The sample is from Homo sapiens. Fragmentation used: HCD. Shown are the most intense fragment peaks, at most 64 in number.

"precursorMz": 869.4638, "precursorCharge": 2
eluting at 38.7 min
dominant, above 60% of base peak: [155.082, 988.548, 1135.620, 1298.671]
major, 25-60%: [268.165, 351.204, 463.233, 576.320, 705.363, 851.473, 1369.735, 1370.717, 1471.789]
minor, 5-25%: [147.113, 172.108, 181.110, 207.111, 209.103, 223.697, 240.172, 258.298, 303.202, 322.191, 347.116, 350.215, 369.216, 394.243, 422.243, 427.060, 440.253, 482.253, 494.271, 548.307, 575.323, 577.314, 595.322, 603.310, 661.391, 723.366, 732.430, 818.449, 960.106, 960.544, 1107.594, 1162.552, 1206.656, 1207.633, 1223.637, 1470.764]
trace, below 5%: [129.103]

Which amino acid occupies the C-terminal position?
That is lysine (K).

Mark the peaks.
m/z 147.113: y1
m/z 303.202: y3
m/z 463.233: y4
m/z 576.320: y5
m/z 705.363: y6
m/z 818.449: y7
m/z 988.548: y9
m/z 1135.620: y10
m/z 1298.671: y11
m/z 1369.735: y12
m/z 1470.764: y13
m/z 155.082: b2
m/z 268.165: b3
m/z 369.216: b4
m/z 440.253: b5
m/z 603.310: b6
m/z 129.103: y1-H2O
m/z 351.204: b4-H2O
m/z 422.243: b5-H2O
m/z 240.172: a3
m/z 575.323: a6

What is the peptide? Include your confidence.
PGLTAYFGLLEIC[+57.0215]GVK - 99%

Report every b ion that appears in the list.
b2, b3, b4, b5 and b6.

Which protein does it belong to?
Prostaglandin reductase 1 (PTGR1, Q14914), residues 125 to 140.